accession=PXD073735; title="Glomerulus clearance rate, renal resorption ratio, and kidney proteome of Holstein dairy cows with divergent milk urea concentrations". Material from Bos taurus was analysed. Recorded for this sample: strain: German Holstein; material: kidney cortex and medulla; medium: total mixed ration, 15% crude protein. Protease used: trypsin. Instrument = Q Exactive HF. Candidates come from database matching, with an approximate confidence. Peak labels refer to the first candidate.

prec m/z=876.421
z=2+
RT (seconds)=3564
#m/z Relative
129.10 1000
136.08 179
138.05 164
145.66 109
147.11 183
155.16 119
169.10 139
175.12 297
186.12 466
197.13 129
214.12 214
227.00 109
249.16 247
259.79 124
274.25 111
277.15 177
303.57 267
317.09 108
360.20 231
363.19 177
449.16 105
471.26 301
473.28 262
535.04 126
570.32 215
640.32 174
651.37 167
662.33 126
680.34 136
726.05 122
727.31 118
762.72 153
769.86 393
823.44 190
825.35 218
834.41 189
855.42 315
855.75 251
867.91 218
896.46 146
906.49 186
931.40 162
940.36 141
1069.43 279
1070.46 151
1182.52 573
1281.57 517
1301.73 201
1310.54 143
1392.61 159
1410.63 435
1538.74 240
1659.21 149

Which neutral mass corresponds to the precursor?
Computed: 1750.827 Da. Method: (m/z − 1.00728) × 2.

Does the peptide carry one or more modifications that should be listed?
No, nothing to report.

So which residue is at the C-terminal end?
K (lysine).

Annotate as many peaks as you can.
y1 +K (147.11); y3 +SE (363.19); y7 (825.35); y9 +ED (1069.43); y10 +L (1182.52); y11 +V (1281.57); y12 +E (1410.63); y13 +K (1538.74); y13(2+) (769.86); b2 +NV (214.12); b4 +KE (471.26); b5 +V (570.32); y1-H2O (129.10); y12-H2O (1392.61); a2 (186.12); precursor-NH3(2+) (867.91)

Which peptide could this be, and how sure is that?
NVKEVLEDFAEDSEK - 0.99

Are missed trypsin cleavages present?
Yes: after K3 (1 in all).

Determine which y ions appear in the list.
y1, y3, y7, y9, y10, y11, y12 and y13.

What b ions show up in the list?
b2, b4 and b5.